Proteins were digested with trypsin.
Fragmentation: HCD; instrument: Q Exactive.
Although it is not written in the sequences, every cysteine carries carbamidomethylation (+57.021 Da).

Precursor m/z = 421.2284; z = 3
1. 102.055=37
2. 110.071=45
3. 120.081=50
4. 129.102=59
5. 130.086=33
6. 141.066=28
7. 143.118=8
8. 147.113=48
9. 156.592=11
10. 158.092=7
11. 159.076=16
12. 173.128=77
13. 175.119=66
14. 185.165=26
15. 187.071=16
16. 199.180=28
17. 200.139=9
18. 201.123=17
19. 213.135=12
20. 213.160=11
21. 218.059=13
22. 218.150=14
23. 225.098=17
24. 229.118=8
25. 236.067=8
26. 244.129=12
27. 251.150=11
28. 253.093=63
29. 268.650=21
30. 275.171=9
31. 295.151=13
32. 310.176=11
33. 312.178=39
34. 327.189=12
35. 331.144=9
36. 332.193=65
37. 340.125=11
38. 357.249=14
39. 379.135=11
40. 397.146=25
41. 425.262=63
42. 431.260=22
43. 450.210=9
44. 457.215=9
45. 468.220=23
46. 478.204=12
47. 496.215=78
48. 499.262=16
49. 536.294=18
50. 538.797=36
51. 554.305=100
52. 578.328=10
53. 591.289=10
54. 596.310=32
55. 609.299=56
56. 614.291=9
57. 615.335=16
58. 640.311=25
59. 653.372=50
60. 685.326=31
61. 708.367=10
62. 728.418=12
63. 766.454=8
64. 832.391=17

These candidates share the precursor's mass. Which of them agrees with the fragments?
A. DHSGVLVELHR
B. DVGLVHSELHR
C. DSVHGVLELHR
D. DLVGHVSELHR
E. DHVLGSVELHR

Candidate A.

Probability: 99%
Peak assignments:
175.119 y1
312.178 y2
156.592 y2++
425.262 y3
213.135 y3++
554.305 y4
653.372 y5
327.189 y5++
766.454 y6
253.093 b2
340.125 b3
397.146 b4
496.215 b5
609.299 b6
708.367 b7
158.092 y1-NH3
295.151 y2-NH3
536.294 y4-H2O
268.650 y4-H2O++
379.135 b4-H2O
478.204 b5-H2O
591.289 b6-H2O
225.098 a2
468.220 a5
185.165 int(VL-CO)
201.123 int(VE-CO)
213.160 int(VL)
229.118 int(VE)
244.129 int(SGV)
251.150 int(LH)
102.055 Imm-E
110.071 Imm-H